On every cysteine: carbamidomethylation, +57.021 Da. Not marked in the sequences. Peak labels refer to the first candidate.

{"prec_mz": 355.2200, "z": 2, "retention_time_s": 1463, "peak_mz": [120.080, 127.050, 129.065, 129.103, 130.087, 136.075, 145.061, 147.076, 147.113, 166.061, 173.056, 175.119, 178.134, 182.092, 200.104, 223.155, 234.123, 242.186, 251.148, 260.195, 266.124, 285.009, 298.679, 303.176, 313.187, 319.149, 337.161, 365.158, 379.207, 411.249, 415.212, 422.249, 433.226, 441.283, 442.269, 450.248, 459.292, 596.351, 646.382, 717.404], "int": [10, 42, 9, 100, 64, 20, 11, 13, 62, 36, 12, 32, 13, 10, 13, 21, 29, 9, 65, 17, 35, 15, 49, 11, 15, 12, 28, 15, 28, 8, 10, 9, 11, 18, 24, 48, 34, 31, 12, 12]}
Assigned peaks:
- 147.11: y1 +K
- 260.20: y2 +I
- 129.07: b2 +AG
- 266.12: b3 +H
- 337.16: b4 +A
- 450.25: b5 +L
- 129.10: y1-18
- 130.09: y1-17
- 242.19: y2-18
- 319.15: b4-18
- 422.25: a5
- 379.21: GHAL internal
Candidates, best first:
1. AGHALIK [95%]
Chemical formula: C32H56N10O8
Calculated mass: 708.4283 Da
From protein: Unconventional myosin-Ib (Myo1b, Q05096)
Protein positions: 545-551
Species: Rattus norvegicus
Residues whose order the peaks leave open: A1-G2

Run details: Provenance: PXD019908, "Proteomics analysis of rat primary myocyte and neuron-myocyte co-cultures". The specimen is from Rattus norvegicus. Sample details: material: neonatal cardiomyocyte and sympathetic neuron co-culture cells; treatment: co-culture with sympathetic stellate neurons. The digest was prepared with trypsin. Spectra from Q Exactive.